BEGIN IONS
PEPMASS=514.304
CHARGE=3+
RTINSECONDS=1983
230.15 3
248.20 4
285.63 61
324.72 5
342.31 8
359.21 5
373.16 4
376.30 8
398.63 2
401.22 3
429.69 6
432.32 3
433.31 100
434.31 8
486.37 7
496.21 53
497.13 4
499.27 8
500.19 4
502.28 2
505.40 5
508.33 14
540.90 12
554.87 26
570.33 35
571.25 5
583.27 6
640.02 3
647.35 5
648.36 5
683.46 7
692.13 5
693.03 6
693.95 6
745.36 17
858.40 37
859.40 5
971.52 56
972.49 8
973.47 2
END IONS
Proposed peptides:
  (tmt)-C(nem)SSILLHGK(tmt) | secure
Monoisotopic mass: 1539.8849 Da | Bond coverage: 5 of 8 | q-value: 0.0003 | Source protein: Sodium/potassium-transporting ATPase subunit alpha-1 (Atp1a1, Q8VDN2) | Residues: 518-526 | Observed mass: 1539.890 Da
Assigned peaks: 433.31 y2, 285.63 y3^2, 971.52 b6, 858.40 b5, 570.33 y3, 554.87 b7^2, 745.36 b4, 508.33 parent-H2O^3, 972.49 b6 iso1, 376.30 y1, 342.31 y4^2, 434.31 y2 iso1, 683.46 y4, 486.37 b6^2, 583.27 b8^2, 429.69 b5^2, 571.25 y3 iso1, 359.21 y1-NH3, 859.40 b5 iso1, 373.16 b4^2

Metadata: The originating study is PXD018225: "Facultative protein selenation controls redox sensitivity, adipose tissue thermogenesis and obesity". This one is from Mus musculus. Tissue homogenized with TCEP and iodoacetamide or NEM alkylation, LysC/trypsin digestion, C18 SPE; nanoLC C18 180 min gradient, data-dependent MS/MS on Orbitrap (Fusion/Velos), some experiments with TMT SPS-MS3 quantitation. Proteolytic enzyme: trypsin. Mass spectrometer: LTQ Orbitrap Velos. Fragmentation method: CID. Fragment masses are of low resolution, good to about 0.5 m/z.